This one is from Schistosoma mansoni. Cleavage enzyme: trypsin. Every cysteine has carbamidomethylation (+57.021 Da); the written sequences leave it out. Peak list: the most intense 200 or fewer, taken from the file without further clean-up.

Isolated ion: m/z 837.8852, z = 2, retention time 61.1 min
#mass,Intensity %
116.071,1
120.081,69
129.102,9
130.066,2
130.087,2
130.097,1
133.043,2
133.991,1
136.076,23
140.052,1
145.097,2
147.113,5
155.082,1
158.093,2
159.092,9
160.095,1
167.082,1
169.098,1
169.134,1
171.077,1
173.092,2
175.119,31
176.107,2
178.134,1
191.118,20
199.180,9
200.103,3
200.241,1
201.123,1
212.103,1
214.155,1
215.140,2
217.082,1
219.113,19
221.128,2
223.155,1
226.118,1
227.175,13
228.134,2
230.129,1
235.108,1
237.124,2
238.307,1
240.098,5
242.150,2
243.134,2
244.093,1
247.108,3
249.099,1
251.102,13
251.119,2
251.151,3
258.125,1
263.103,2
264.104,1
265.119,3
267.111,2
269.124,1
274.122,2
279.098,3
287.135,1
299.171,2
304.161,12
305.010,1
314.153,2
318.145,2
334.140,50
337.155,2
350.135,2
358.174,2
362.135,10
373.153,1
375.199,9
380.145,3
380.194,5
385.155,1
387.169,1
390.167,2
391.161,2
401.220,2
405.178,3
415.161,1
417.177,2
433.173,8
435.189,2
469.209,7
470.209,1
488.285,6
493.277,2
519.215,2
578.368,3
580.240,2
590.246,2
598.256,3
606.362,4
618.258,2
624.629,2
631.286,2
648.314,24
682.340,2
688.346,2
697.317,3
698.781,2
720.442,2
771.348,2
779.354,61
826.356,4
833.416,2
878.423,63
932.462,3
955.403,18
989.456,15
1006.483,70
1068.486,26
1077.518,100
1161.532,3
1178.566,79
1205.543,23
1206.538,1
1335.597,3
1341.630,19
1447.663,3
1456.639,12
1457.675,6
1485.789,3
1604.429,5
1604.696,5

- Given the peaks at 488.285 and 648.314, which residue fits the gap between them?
  The observed gap, 160.029, agrees with the residue mass of cysteine (C) with carbamidomethylation, 160.031.

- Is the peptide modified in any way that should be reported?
  None.

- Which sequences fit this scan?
  * FADYTAQVMCLAER | very high, 99%

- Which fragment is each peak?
  - y_1+, 175.119
- y_2+, 304.161
- y_3+, 375.199
- y_4+, 488.285
- y_5+, 648.314
- y_6+, 779.354
- y_7+, 878.423
- y_8+, 1006.483
- y_9+, 1077.518
- y_10+, 1178.566
- y_11+, 1341.630
- b_2+, 219.113
- b_3+, 334.140
- b_5+, 598.256
- y_1-NH3+, 158.093
- y_2-NH3+, 287.135
- y_3-NH3+, 358.174
- y_5-NH3+, 631.286
- y_8-NH3+, 989.456
- y_10-NH3+, 1161.532
- b_5-H2O+, 580.240
- a_2+, 191.118
- TA-CO internal, 145.097
- TA-H2O internal, 155.082
- TA internal, 173.092
- AQ internal, 200.103
- QV internal, 228.134
- YT-CO internal, 237.124
- YT-H2O internal, 247.108
- DY-CO internal, 251.102
- YT internal, 265.119
- CL internal, 274.122
- DY internal, 279.098
- AQV internal, 299.171
- ADY internal, 350.135
- DYT-H2O internal, 362.135
- DYT internal, 380.145
- imm. F, 120.081
- imm. C(cam), 133.043
- imm. Y, 136.076

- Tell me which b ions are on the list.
  b2, b3 and b5.